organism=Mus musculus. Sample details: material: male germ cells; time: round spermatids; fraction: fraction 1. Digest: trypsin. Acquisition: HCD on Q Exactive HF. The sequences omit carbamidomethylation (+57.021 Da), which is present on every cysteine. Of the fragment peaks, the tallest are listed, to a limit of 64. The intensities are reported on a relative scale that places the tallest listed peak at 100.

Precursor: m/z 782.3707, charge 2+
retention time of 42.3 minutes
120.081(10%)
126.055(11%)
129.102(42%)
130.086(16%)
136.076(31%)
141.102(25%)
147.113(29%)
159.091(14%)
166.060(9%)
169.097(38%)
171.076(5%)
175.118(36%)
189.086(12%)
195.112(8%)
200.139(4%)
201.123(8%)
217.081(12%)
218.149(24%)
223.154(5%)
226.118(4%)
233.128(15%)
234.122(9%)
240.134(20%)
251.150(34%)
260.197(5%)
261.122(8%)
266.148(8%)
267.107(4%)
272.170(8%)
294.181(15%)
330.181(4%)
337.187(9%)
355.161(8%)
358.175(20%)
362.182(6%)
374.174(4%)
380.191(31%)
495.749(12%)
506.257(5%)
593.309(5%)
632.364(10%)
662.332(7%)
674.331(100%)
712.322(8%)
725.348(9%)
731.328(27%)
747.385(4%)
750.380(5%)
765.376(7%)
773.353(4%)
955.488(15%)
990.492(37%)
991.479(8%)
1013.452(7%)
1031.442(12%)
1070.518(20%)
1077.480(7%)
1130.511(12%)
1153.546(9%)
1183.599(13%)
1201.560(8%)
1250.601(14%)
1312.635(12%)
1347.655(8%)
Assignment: SEPPYPQEMSTVAK 0.99
Monoisotopic mass: 1562.7287 Da
Error: -1.2 ppm
Explained intensity: 43%
Precursor neutral mass: 1562.727 Da
Residues whose order the peaks leave open: S1-E2, P6-Q7, E8-V12
Labelled peaks: 129.102 [y1-H2O], 130.086 [y1-NH3], 136.076 [immonium Y], 147.113 [y1], 189.086 [a2], 200.139 [y2-H2O], 201.123 [y2-NH3], 217.081 [b2], 218.149 [y2], 355.161 [int(PQE)], 358.175 [int(PPY)], 495.749 [y9++], 674.331 [y12++], 712.322 [int(PPYPQE)], 765.376 [y7], 990.492 [y9], 1153.546 [y10], 1250.601 [y11], 1347.655 [y12]